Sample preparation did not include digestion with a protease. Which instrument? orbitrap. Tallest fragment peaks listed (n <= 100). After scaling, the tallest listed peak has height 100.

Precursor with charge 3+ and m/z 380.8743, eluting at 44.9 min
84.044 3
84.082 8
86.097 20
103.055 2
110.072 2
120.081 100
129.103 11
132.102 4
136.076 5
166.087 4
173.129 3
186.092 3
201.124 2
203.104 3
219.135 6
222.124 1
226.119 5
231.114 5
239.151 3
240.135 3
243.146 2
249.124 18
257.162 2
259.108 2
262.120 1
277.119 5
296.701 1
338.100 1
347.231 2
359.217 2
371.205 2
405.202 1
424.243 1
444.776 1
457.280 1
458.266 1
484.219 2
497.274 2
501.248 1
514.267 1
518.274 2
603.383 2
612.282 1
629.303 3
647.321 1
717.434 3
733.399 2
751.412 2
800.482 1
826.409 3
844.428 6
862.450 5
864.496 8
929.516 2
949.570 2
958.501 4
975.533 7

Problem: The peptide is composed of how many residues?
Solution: 9 amino acid residues.

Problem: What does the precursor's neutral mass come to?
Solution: 1139.601 Da, obtained as 3 × (m/z − 1.00728).

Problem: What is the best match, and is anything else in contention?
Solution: FEFNKQKSI 0.99

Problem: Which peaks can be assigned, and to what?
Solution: [(84.04, "imm E-H2O"), (84.08, "imm K-NH3"), (86.10, "imm L/I"), (120.08, "imm F"), (132.10, "y1"), (201.12, "y2-H2O"), (219.14, "y2"), (243.15, "int. NK"), (249.12, "a2"), (257.16, "int. KQ"), (259.11, "b2-H2O"), (262.12, "int. FN"), (277.12, "b2"), (347.23, "y3"), (359.22, "y6++"), (371.21, "int. NKQ"), (424.24, "y7-NH3++"), (457.28, "y4-H2O"), (458.27, "y4-NH3"), (497.27, "y8++"), (518.27, "int. FNKQ"), (603.38, "y5"), (717.43, "y6"), (864.50, "y7"), (975.53, "y8-H2O")]

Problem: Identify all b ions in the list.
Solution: b2.

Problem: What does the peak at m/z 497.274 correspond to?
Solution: m/z 497.274 corresponds to y8++, i.e. the last 8 residues (EFNKQKSI), charge 2+.